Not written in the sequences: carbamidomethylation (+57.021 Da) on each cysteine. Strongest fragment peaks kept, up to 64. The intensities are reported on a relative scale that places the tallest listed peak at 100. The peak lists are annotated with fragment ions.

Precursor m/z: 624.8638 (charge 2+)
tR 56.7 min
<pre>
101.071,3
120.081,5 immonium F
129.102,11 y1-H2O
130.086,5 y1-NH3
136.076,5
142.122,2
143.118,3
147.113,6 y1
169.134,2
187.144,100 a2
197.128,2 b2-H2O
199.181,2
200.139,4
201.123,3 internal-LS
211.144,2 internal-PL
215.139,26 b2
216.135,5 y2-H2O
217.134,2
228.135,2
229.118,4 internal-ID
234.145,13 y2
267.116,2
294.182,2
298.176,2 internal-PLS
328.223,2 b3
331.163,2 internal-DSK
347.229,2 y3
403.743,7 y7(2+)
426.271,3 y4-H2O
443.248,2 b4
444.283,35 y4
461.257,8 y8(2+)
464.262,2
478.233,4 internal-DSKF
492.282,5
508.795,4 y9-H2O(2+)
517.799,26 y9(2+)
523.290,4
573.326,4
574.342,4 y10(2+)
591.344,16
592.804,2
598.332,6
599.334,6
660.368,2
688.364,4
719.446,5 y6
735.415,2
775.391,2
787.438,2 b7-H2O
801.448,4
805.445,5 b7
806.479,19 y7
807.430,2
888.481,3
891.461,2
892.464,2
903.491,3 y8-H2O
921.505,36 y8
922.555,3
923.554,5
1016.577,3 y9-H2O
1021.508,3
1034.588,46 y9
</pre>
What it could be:
1. TIIDSKFPLSK (confident, 99%)
Mods: none
Calculated mass: 1247.7125 Da
Bonds covered: 9 of 10
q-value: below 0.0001
Order not fixed by the main ion series: K6-F7

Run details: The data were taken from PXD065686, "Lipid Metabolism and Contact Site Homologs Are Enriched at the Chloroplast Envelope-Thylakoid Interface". Organism of origin: Lathyrus oleraceus. The protease here was trypsin. Which instrument? Orbitrap Eclipse.